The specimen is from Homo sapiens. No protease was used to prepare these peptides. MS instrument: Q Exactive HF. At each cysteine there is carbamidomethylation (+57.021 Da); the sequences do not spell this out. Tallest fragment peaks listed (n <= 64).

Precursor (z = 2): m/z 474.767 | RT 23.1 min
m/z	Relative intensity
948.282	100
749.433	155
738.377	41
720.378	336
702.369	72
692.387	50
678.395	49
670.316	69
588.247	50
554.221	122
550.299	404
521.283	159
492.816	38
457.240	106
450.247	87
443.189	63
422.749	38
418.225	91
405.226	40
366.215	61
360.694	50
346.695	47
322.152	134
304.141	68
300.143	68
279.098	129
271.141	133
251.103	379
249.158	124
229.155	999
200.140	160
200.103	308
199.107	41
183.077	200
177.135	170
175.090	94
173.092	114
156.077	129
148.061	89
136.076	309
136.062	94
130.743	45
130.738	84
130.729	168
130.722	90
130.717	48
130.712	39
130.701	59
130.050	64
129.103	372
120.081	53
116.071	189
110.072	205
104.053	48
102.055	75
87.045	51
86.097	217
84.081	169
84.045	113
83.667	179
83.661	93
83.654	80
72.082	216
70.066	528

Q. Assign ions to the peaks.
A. 116.071 [y1 +P], 229.155 [y2 +L], 366.215 [y3 +H], 550.299 [y5 +PS], 678.395 [y6 +K], 271.141 [b3 +NVG], 720.378 [b7], 360.694 [b7++], 702.369 [b7-H2O], 692.387 [a7], 304.141 [int(PSH-H2O)], 322.152 [int(PSH)], 450.247 [int(KPSH)], 70.066 [Imm-P], 72.082 [Imm-V], 84.081 [Imm-K-NH3], 86.097 [Imm-L/I], 110.072 [Imm-H]

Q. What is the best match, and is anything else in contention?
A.
#1 NVGKPSHLP (95%)

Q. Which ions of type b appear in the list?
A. b3 and b7.

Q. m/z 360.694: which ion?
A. Ion b7++ is the peak at m/z 360.694: the first 7 residues (NVGKPSH), charge 2+.

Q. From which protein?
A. Zinc finger protein 844 (ZNF844, Q08AG5), residues 508 to 516.

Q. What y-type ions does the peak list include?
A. y1, y2, y3, y5 and y6.